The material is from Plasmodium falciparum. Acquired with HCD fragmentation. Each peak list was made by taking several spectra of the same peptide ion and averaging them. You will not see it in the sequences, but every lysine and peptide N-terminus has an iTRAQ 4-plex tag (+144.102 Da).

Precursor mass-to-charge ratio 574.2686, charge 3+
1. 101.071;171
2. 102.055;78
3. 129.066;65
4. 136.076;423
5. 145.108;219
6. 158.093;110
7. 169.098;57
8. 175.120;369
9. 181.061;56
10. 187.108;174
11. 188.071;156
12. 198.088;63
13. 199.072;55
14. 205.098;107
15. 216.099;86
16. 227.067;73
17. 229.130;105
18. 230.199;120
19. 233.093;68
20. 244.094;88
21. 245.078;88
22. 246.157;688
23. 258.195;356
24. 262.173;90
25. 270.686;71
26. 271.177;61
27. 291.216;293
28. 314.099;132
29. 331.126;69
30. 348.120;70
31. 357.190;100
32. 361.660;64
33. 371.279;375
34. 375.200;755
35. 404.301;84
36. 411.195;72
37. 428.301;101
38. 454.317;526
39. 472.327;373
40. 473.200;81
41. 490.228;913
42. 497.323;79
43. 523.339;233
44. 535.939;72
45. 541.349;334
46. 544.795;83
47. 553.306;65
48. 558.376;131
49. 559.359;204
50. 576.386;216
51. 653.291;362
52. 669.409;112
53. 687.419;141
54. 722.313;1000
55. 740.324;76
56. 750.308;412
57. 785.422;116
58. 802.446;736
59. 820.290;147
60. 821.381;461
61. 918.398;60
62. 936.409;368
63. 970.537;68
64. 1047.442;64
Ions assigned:
- immonium Q, 101.071
- immonium E, 102.055
- immonium Y, 136.076
- whole tag, 145.108
- y_1-NH3, 158.093
- y_1, 175.120
- internal-SQ-H2O, 198.088
- internal-SQ, 216.099
- internal-DE-H2O, 227.067
- y_2-NH3, 229.130
- a_1, 230.199
- internal-QD, 244.094
- internal-DE, 245.078
- y_2, 246.157
- b_1, 258.195
- internal-SQD, 331.126
- y_3-H2O, 357.190
- y_6-H3PO4++, 361.660
- b_2, 371.279
- y_3, 375.200
- y_7-H3PO4++, 411.195
- b_3-H2O, 454.317
- b_3, 472.327
- y_4-NH3, 473.200
- y_4, 490.228
- b_4-H2O, 541.349
- b_4, 559.359
- y_5, 653.291
- b_5-H2O, 669.409
- b_5, 687.419
- y_6-H3PO4, 722.313
- b_6-NH3, 785.422
- b_6, 802.446
- y_6, 820.290
- y_7-H3PO4, 821.381
- y_8-H3PO4, 936.409
- b_8-H3PO4, 970.537
Best candidate: LLTSQDVS(+79.97)YDEAR
Estimated confidence: secure
Modifications: phosphorylation on S8; Formula: C67[13C]3H114N18[15N]O29P; Monoisotopic mass: 1719.7838 Da; Explained intensity: 77%; Bonds covered: 12 of 12; Order taken from the database: none